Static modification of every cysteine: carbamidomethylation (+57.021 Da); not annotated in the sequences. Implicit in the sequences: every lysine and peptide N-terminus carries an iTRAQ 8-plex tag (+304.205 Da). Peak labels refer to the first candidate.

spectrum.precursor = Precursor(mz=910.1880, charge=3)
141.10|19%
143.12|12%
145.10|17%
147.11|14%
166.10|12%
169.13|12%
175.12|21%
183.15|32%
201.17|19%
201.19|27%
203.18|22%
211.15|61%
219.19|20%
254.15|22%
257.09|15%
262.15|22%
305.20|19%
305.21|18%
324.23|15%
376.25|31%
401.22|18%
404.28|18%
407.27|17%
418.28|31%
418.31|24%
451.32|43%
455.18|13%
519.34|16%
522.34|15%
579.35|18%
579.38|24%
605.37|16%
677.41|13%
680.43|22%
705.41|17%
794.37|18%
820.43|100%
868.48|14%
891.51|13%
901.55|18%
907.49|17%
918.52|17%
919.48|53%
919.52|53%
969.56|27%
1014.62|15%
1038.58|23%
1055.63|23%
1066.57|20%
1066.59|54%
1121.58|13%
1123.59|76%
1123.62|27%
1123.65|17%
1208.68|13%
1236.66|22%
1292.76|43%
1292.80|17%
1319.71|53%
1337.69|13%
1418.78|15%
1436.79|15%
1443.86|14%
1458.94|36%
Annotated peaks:
mz,ion
451.32,y1
579.38,y3
680.43,y4
969.56,y7
1292.76,y10
519.34,b2
705.41,b4
820.43,b5
919.52,b6
1066.57,b7
1123.59,b8
1236.66,b9
1436.79,b11
1319.71,b10-H2O
1418.78,b11-H2O
677.41,a4
891.51,a6
1208.68,a9
324.23,internal PLI
305.21,intact tag
ID: LTGEDVFGITVPLITSTTGAK
P(correct): 99%
PTMs: only the fixed ones
Calculated mass: 2727.5520 Da
Precursor error: -3.6 ppm
Explained intensity: 39%
Bonds covered: 12 of 20
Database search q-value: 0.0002
Protein: Tyrosine--tRNA ligase (YARS2, A0ABI7Y5A3)
Location: 261-281
Residues whose order the peaks leave open: L1-T2, G3-E4, T10-V11, P12-I14, T15-T17, G19-A20

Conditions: The sample was prepared from Felis catus. The sample: time: 7 days post-infection. The digest was prepared with trypsin. Acquisition instrument: TripleTOF 5600.